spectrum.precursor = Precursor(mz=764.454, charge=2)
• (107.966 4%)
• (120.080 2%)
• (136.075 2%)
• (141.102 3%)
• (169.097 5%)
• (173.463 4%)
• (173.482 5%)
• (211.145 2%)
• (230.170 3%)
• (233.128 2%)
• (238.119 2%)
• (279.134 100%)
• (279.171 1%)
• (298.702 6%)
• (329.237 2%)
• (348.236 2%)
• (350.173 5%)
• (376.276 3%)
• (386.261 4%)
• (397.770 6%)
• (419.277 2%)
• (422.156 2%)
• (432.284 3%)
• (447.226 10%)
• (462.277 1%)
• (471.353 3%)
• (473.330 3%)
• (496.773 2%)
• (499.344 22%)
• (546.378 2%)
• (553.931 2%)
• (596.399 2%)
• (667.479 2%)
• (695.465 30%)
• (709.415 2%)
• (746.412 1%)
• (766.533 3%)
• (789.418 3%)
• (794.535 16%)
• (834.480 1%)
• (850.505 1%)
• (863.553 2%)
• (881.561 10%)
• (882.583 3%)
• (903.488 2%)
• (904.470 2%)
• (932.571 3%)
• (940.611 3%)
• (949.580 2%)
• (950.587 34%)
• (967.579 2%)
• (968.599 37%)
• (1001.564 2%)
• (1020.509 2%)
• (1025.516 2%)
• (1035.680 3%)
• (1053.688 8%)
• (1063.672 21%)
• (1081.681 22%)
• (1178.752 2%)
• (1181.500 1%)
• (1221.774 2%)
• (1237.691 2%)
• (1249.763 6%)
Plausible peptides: {"(tmt)-VGLPVVSSIPAPY": "99%"}
Mods: a TMT 6/10/11-plex tag on the N-terminus; Molecular formula: C70[13C]4H119N14[15N]O19; Monoisotopic mass: 1526.8911 Da; Explained intensity: 78%; Bond coverage: 11 of 12; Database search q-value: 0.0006; Precursor neutral mass: 1526.893 Da; Cleavage: one end was not made by the enzyme; Order not shown by the fragments: P12-Y13
Assigned peaks: y2+ 279.134, y3+ 350.173, y4+ 447.226, b1+ 329.237, b2+ 386.261, b3+ 499.344, b4+ 596.399, b5+ 695.465, b6+ 794.535, b7+ 881.561, b8+ 968.599, b9+ 1081.681, b10+ 1178.752, b11+ 1249.763, b7-H2O+ 863.553, b8-H2O+ 950.587, b9-H2O+ 1063.672, a3+ 471.353, a9+ 1053.688, a11+ 1221.774, internal-PA-CO 141.102, internal-PA 169.097, internal-LP 211.145, imm(Y) 136.075, tag ion 230.170

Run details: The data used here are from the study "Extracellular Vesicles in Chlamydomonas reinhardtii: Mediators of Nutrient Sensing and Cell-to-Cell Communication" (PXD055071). Sample source (organism): Chlamydomonas reinhardtii. Conditions of this sample: material: extracellular vesicles from culture medium. Digest: trypsin. These are HCD spectra acquired on Orbitrap Fusion.